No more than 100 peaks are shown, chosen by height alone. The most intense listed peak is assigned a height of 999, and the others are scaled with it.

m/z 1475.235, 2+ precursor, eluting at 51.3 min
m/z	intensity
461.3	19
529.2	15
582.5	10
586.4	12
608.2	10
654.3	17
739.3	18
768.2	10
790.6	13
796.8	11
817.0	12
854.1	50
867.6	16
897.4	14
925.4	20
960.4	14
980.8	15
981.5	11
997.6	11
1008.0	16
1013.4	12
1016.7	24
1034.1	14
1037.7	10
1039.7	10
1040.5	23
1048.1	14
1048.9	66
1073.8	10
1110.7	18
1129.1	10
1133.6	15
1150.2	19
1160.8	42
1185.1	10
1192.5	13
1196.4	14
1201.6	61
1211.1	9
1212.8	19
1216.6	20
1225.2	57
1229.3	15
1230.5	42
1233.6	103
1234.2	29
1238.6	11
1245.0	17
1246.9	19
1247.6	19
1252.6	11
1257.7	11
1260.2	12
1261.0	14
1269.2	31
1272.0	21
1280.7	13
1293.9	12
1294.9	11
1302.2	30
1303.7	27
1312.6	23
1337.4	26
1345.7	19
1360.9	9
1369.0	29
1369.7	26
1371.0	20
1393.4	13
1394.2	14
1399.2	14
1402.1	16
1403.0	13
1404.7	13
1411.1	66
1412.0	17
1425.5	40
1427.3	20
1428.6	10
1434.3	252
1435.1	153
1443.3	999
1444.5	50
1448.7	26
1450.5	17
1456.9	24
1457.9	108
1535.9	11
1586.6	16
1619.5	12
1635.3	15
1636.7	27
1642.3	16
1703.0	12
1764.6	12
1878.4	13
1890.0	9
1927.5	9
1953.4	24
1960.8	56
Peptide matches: {"VIISAPSADAPMFVM[Oxidation]GVNHEKYDNSLK": "55%", "VIISAPSADAPM[Oxidation]FVMGVNHEKYDNSLK": "40%"}
The site of the modification is ambiguous.
Protein: Glyceraldehyde-3-phosphate dehydrogenase (GAPDH, P04406)
Protein's organism: Homo sapiens
Precursor neutral mass: 2948.455 Da
Explained peaks, taking the likeliest candidate:
m/z 1233.6: y22++
m/z 1230.5: y10-NH3
m/z 1269.2: y23++
m/z 1302.2: b24++
m/z 1369.0: y25++
m/z 1303.7: y24-H2O++
m/z 1312.6: y24++
m/z 925.4: b10

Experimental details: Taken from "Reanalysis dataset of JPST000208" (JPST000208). Sampled organism(s): Homo sapiens. Protein digestion was performed with trypsin. Spectra from LTQ Orbitrap Velos. Fragments were measured at unit resolution, so match them within 0.5 m/z.